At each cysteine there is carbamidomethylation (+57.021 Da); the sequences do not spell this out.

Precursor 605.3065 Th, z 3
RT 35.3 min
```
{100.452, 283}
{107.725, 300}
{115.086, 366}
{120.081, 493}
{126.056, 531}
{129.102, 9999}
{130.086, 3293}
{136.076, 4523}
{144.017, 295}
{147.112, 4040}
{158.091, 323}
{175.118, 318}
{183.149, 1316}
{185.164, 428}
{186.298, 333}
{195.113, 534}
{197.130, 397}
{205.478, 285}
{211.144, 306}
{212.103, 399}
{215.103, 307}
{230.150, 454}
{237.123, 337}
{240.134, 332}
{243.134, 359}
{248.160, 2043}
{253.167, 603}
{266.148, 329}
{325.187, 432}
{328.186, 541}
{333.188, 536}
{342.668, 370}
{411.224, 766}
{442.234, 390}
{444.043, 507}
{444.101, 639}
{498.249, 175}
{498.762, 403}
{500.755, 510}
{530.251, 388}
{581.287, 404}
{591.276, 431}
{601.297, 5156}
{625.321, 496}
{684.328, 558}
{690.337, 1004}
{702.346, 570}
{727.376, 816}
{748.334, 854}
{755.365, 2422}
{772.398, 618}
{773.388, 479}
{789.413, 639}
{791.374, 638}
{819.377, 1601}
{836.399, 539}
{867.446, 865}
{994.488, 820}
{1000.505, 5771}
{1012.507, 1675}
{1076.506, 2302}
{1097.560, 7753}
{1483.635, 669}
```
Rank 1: IRDTDM[Oxidation]AKEIVDYTK (0.99)
Elemental formula: C77H128N20O28S
Calculated mass: 1812.8928 Da
Share of listed intensity explained: 57%
Bonds covered: 9 of 14
Source protein: Flagellin (flaB, A0A0B7GXE1)
Position in protein: 244-258
Residues the ladder does not order: I1-D5, V11-D12
Peaks accounted for: 129.102 [y1-H2O] | 601.297 [b5] | 136.076 [immonium Y] | 147.112 [y1] | 130.086 [y1-NH3] | 755.365 [b7-CH4SO] | 1076.506 [b9] | 248.160 [y2] | 1012.507 [b9-CH4SO] | 819.377 [b7] | 867.446 [y7] | 748.334 [b6] | 411.224 [y3] | 791.374 [a7] | 253.167 [b2-NH3] | 702.346 [b12 2+] | 684.328 [b6-CH4SO] | 328.186 [int(IVD)] | 625.321 [y5] | 230.150 [y2-H2O] | 530.251 [b9-NH3 2+]
Apparently also in the isolation window: LPPNVVEESAR, 2+, precursor 605.83. Ions: 175.118 [y1] | 211.144 [b2] | 333.188 [y3] | 591.276 [y5] | 789.413 [y7] | 1000.505 [y9] | 1097.560 [y10]

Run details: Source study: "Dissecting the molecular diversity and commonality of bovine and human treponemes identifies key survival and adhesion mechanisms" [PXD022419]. Sample details: material: cell pellet. The protease here was trypsin. What were the spectra measured on? Q Exactive.